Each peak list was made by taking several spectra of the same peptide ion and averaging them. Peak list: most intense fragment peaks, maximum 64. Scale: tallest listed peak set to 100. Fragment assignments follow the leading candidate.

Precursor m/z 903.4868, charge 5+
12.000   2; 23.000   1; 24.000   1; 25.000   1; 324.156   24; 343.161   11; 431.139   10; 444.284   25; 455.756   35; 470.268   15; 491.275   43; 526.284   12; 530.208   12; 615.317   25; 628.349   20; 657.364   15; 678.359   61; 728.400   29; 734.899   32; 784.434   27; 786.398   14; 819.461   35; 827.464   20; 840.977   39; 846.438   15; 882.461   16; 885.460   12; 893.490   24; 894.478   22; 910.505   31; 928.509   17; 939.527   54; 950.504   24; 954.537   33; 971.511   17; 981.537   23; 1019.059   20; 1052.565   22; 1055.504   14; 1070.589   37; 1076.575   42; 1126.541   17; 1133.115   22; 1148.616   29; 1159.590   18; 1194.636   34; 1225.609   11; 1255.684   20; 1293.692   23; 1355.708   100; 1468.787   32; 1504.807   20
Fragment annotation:
324.16: int. PPE
615.32: b6
657.36: int. PFDAII
678.36: y11^2
728.40: b7
734.90: y12^2
784.43: y13^2
827.46: b8
840.98: y14^2
910.51: b9-H2O
928.51: b9
954.54: y17^2
981.54: b10-H2O
1019.06: y18^2
1070.59: b11
1076.58: y19^2
1133.12: y20^2
1148.62: y31^3
1159.59: y9
1355.71: y11
1468.79: y12
Rank 1: APFDAIIVTAAPPEIPTALMTQLDEGGILVLPVGEEHQYLKR [0.90]
Mods: none
Molecular formula: C206H330N50O61S
Calculated monoisotopic mass: 4512.3978 Da
Intensity explained: 54%
Species: Escherichia coli
Order not shown by the fragments: A1-I6, P12-Q22, G26-I28, P32-V33, G34-R42

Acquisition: The biological material was derived from Escherichia coli. Ion dissociation was performed by HCD.